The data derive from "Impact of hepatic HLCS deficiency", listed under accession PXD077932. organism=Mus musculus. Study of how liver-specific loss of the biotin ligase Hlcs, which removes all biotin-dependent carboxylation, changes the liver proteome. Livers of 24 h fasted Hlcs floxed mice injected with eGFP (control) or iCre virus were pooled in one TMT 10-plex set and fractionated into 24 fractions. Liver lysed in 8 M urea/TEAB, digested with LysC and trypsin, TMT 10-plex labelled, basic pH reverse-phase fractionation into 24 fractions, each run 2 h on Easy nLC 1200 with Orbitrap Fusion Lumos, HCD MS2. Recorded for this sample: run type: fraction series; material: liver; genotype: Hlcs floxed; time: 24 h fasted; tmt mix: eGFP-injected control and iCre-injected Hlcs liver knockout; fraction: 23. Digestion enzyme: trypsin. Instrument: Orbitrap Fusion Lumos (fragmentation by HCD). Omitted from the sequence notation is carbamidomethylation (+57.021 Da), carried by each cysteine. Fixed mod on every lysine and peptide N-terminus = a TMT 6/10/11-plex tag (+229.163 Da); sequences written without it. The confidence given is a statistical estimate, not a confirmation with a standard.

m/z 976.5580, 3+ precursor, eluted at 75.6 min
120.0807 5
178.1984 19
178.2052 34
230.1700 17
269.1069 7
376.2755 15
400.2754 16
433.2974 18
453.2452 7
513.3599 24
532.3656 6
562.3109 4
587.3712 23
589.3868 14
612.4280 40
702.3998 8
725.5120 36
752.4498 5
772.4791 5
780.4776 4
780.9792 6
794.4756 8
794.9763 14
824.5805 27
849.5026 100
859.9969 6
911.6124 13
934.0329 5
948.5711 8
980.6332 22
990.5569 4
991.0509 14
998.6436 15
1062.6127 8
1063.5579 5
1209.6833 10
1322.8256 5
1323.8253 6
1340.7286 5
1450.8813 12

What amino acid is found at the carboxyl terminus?
K = lysine.

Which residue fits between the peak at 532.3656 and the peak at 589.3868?
That is a gap of 57.0212, so it matches glycine (G) (residue mass 57.0215).

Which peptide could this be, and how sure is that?
  GLIVIVSSPGGLQHMFNVPYGVGK, probability 99%

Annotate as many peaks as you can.
Imm-F: 120.0807
cleaved tag: 230.1700
internal HM: 269.1069
y1: 376.2755
b2: 400.2754
y2: 433.2974
internal PGGLQ: 453.2452
b3: 513.3599
y3: 532.3656
y4: 589.3868
b4: 612.4280
b5: 725.5120
y5: 752.4498
b14++: 794.4756
b14++ 13C: 794.9763
b6: 824.5805
y6: 849.5026
b15++: 859.9969
b7: 911.6124
y7: 948.5711
b8-H2O: 980.6332
b17++: 990.5569
b8: 998.6436
y8: 1062.6127
y9: 1209.6833
b12: 1322.8256
b12 13C: 1323.8253
y10: 1340.7286
b13: 1450.8813

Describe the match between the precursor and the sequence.
Theory gives m/z 976.5576; the error is then +0.5 ppm.

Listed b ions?
b2, b3, b4, b5, b6, b7, b8, b12, b13, b14, b15 and b17.

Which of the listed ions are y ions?
y1, y2, y3, y4, y5, y6, y7, y8, y9 and y10.